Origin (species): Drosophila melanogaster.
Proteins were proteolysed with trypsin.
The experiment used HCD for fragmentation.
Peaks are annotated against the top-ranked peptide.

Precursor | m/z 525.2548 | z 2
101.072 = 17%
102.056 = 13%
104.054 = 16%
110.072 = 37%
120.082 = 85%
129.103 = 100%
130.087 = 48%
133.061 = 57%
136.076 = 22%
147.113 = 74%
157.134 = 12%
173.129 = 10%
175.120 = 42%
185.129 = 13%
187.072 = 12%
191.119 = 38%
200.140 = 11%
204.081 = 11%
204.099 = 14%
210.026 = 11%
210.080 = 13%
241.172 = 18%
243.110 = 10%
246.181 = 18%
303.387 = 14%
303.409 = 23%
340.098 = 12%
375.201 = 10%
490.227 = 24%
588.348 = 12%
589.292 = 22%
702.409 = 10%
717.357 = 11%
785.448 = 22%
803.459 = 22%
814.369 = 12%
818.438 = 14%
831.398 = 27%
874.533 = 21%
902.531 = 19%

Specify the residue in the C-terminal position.
Arginine, i.e. R.

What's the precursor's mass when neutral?
The expression (m/z − 1.00728) × 2 evaluates to 1048.495 Da.

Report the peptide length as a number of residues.
9 residues long.

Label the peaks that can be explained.
175.12 is y1+ +R, 375.20 is y3+ +AE, 490.23 is y4+ +D, 589.29 is y5+ +V, 717.36 is y6+ +Q, 831.40 is y7+ +N, 814.37 is y7-NH3+, 191.12 is a2+, 101.07 is Imm-Q, 102.06 is Imm-E, 120.08 is Imm-F

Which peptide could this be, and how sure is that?
AFNQVDAER
Estimated probability: 99%

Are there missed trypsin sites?
None present.

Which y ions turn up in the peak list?
y1, y3, y4, y5, y6 and y7.

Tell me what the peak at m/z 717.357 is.
The peak at m/z 717.357 belongs to y6+, i.e. the last 6 residues (QVDAER), charge 1+.